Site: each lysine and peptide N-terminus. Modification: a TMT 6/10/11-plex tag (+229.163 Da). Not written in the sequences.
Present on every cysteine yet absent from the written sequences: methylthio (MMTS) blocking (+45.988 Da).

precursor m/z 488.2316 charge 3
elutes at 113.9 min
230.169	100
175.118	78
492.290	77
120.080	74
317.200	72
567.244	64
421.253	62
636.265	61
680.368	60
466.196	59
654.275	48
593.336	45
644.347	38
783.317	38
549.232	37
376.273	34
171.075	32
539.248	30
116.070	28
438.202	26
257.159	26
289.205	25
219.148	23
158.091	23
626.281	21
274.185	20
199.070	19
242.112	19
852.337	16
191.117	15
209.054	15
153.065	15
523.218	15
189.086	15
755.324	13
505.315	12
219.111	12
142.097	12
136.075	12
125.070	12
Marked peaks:
120.080,immonium F
158.091,y1-NH3
171.075,TS-H2O internal
175.118,y1
189.086,TS internal
191.117,AF-CO internal
219.111,AF internal
230.169,whole tag
257.159,y2-NH3
274.185,y2
289.205,a1
317.200,b1
421.253,y3
438.202,a2
466.196,b2
492.290,y4
539.248,a3
549.232,b3-H2O
567.244,b3
593.336,y5
626.281,a4
636.265,b4-H2O
654.275,b4
680.368,y6
755.324,a5
783.317,b5
852.337,b6-H2O
Proposed peptides:
1. SCTSESTAFVR [secure]
Error: -4.5 ppm
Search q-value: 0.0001
Source protein: Carnitine O-palmitoyltransferase 1, muscle isoform (Cpt1b, Q63704)
Position in protein: 607-617
Residues the ladder does not order: none

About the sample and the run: Organisms in this study: Mus musculus and Rattus norvegicus. Digestion of the proteins employed trypsin. For these measurements the instrument was Q Exactive HF.